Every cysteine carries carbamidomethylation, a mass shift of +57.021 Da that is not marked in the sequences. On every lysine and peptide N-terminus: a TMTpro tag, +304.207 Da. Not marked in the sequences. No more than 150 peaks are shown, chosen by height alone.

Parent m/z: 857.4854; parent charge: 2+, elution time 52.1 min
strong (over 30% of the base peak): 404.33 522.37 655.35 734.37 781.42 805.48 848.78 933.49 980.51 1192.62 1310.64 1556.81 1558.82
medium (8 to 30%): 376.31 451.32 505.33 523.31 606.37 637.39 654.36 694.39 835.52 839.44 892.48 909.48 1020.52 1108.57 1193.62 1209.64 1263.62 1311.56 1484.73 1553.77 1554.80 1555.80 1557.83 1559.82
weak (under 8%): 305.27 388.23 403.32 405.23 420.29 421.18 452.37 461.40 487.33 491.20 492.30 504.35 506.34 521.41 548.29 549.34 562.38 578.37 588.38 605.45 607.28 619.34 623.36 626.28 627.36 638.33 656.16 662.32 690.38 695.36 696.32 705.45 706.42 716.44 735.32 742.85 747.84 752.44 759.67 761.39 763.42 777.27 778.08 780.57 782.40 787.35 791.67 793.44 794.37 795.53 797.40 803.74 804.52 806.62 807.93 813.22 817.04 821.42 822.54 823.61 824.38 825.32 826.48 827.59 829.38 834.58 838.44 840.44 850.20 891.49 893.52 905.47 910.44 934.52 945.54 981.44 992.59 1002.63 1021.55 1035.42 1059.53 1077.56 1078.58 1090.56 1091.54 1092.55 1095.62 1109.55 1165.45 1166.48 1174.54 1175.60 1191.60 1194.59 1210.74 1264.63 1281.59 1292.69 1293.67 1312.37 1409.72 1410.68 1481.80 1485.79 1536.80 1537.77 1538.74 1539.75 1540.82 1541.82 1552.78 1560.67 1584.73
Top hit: VTTQAQSGDAK
Match confidence: 99%
Mods: only the fixed ones
Molecular formula: C60[13C]14H126N16[15N]4O25
Precursor mass error: +0.5 ppm
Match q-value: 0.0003
From protein: Protein lin-54 homolog (LIN54, Q6MZP7)
Position in protein: 167-177
Fragment ions: 1192.62 b9; 522.37 y2; 1310.64 y10; 848.78 precursor-H2O++; 781.42 y5; 404.33 b1; 805.48 b5; 980.51 y7; 734.37 b4; 933.49 b6; 451.32 y1; 1209.64 y9; 1193.62 b9 M+1; 1263.62 b10; 694.39 y4; 909.48 y6; 1020.52 b7; 892.48 y6-NH3; 505.33 b2; 1311.56 y10 M+1; 376.31 a1; 1108.57 y8; 606.37 b3; 637.39 y3; 523.31 y2 M+1; 1091.54 y8-NH3; 981.44 y7 M+1; 934.52 b6 M+1; 716.44 b4-H2O; 891.49 y6-H2O; 806.62 b5 M+1; 1264.63 b10 M+1; 1077.56 b8; 782.40 y5 M+1; 1109.55 y8 M+1; 735.32 b4 M+1; 1210.74 y9 M+1; 588.38 b3-H2O; 1002.63 b7-H2O; 1175.60 b9-NH3; 695.36 y4 M+1; 1059.53 b8-H2O; 893.52 y6-NH3 M+1; 1292.69 y10-H2O; 1021.55 b7 M+1; 787.35 b5-H2O; 763.42 y5-H2O; 1174.54 b9-H2O; 619.34 y3-H2O; 910.44 y6 M+1; 1078.58 b8 M+1; 405.23 b1 M+1; 1191.60 y9-H2O; 607.28 b3 M+1; 1090.56 y8-H2O; 452.37 y1 M+1; 487.33 b2-H2O; 506.34 b2 M+1; 1092.55 y8-NH3 M+1; 638.33 y3 M+1

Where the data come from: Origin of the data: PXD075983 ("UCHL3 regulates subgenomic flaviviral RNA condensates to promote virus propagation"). The material is from Homo sapiens. Sample details: strain: HEK293; material: streptavidin pulldown of cell lysate; extract: biotinylated proteins (BASU proximity labelling, streptavidin enrichment); mixed conditions: ZIKV sfRNA-BoxB or control RNA motif, Zika virus or mock infection. Proteolysis was carried out with trypsin. Acquired on Q Exactive HF with CID. The fragment scans are low resolution (about ±0.5 m/z).